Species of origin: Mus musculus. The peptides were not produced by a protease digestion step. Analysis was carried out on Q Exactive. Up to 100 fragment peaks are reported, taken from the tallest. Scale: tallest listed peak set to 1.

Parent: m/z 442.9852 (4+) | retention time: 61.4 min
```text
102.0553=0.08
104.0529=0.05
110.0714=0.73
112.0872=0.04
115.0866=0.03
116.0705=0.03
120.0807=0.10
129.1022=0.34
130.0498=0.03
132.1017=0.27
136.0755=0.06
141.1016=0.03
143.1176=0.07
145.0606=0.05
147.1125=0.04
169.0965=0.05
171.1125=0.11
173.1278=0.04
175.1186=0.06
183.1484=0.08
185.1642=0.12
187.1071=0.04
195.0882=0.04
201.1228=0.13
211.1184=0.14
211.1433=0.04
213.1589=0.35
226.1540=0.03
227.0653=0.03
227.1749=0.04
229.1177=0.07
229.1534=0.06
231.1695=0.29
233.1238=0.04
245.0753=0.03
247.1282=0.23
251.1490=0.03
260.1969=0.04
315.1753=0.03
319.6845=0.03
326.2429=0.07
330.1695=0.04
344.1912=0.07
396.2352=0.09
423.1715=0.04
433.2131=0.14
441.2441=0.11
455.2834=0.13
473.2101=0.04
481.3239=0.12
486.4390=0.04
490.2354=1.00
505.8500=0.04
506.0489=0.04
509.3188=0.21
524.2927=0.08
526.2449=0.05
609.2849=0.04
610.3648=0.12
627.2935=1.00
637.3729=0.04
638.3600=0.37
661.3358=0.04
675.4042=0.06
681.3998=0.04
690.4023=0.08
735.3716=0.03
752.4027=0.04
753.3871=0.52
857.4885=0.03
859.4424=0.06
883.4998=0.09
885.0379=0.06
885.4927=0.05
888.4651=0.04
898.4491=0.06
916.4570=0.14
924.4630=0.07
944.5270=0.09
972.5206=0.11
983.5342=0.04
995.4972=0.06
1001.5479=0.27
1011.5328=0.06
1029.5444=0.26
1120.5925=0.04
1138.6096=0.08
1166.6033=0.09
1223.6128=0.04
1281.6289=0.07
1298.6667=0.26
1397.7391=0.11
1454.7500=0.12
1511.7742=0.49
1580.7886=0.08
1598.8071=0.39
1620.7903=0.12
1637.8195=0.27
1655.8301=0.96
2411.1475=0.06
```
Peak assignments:
m/z 175.12: y1
m/z 433.21: y5
m/z 490.24: y6
m/z 627.29: y7
m/z 924.46: y10
m/z 995.50: y11
m/z 1298.67: y13
m/z 1397.74: y14
m/z 1454.75: y15
m/z 1511.77: y16
m/z 1598.81: y17
m/z 1655.83: y18
m/z 171.11: b2
m/z 1029.54: b11
m/z 473.21: y6-NH3
m/z 609.28: y7-H2O
m/z 1281.63: y13-NH3
m/z 1580.79: y17-H2O
m/z 1637.82: y18-H2O
m/z 1011.53: b11-H2O
m/z 143.12: a2
m/z 1001.55: a11
m/z 141.10: int(AP-CO)
m/z 145.06: int(GS)
m/z 169.10: int(AP)
m/z 173.13: int(SI-CO)
m/z 195.09: int(HG)
m/z 201.12: int(SI)
m/z 251.15: int(IH)
m/z 110.07: Imm-H
m/z 112.09: Imm-R-NH3
m/z 120.08: Imm-F
Candidate: IGSGGVFRAPSIHGGSGGR (99%)
Mods: none; Formula: C75H121N27O23; Calculated mass: 1767.9129 Da; Precursor mass error: -0.7 ppm; Protein match: Keratin, type I cytoskeletal 19 (Krt19, P19001); Position in protein: 25-43; Organism: Mus musculus; Observed mass: 1767.912 Da; Stretches of unproven order: F7-R8, P10-S11, G15-G18